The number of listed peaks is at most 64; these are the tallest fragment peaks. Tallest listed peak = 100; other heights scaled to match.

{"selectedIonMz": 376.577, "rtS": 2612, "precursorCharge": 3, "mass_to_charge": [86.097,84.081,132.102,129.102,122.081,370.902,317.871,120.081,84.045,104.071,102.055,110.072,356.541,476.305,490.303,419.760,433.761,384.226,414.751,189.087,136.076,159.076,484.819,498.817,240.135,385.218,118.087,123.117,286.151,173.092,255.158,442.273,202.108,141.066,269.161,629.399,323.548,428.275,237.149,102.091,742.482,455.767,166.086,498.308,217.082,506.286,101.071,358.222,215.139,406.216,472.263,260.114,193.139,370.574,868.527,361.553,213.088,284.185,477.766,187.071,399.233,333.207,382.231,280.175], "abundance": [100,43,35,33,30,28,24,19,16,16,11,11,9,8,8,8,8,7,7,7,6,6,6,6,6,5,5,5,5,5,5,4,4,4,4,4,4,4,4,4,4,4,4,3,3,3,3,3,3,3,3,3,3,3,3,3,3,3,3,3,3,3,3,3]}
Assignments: 132.102 y1 +L, 629.399 y5, 742.482 y6 +L, 442.273 b7^2, 498.817 b8^2 +I, 240.135 b2-H2O, 384.226 b6-NH3^2, 433.761 b7-NH3^2, 490.303 b8-NH3^2, 370.574 precursor-H2O^3, 370.902 precursor-NH3^3, 385.218 internal ERV, 399.233 internal LER, 498.308 internal LERV, 84.045 imm(E-H2O), 84.081 imm(K-NH3), 86.097 imm(L/I), 102.055 imm(E)
Possible peptides: {"KEKLERVIL": 0.99}
Calculated monoisotopic mass: 1126.7074 Da
Matched intensity: 49%
Backbone bonds with an ion: 4 of 8
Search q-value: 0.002
Protein match: Dipeptidyl peptidase 3 (DPP3, Q9NY33)
Protein positions: 120-128
Measured neutral mass: 1126.709 Da

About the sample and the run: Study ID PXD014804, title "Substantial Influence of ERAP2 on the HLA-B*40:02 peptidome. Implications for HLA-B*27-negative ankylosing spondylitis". Taxon: Homo sapiens. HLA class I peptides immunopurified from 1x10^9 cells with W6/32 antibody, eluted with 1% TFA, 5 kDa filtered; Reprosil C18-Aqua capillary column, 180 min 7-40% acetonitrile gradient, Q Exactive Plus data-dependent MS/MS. Experimental condition: strain: HMy2.C1R transfected with HLA-B*40:02; material: B lymphoblastoid cells; extract: HLA class I-bound peptides (W6/32 immunoaffinity, acid elution). These peptides were analyzed without prior protease digestion. Precursors were fragmented using HCD.